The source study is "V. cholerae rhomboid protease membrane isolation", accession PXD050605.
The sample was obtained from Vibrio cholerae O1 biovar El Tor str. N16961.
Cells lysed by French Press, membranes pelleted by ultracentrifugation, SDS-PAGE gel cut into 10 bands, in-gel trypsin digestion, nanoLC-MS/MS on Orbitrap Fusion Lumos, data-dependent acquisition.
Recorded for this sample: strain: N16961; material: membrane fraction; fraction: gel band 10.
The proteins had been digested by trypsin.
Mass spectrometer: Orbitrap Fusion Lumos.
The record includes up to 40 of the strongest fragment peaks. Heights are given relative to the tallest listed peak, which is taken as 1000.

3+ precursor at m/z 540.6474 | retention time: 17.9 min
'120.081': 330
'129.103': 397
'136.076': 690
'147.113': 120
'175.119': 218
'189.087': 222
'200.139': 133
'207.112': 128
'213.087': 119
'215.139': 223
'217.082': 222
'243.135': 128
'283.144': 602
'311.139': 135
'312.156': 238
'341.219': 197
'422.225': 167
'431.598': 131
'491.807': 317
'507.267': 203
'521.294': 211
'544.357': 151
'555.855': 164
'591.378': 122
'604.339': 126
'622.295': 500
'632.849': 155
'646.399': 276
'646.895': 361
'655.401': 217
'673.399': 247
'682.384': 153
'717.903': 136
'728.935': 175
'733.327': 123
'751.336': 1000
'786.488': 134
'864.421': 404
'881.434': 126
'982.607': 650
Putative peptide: YFQAKPVIEQIKR - 99%
Mods: none
Chemical formula: C76H122N20O19
Precursor error: +0.5 ppm
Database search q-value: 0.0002
Source protein: Small ribosomal subunit protein uS8 (rpsH, Q9KNZ8)
Protein positions: 65-77
Labelled peaks: 175.12 [y1 +R], 544.36 [y4 +QIK], 673.40 [y5 +E], 786.49 [y6 +I], 982.61 [y8 +PV], 491.81 [y8^2+], 555.86 [y9^2+ +K], 591.38 [y10^2+ +A], 655.40 [y11^2+ +Q], 728.94 [y12^2+ +F], 311.14 [b2 +YF], 200.14 [y3-17^2+], 646.40 [y11-18^2+], 646.90 [y11-17^2+], 283.14 [a2], 215.14 [internal IE-28], 243.14 [internal IE], 120.08 [immonium F], 136.08 [immonium Y]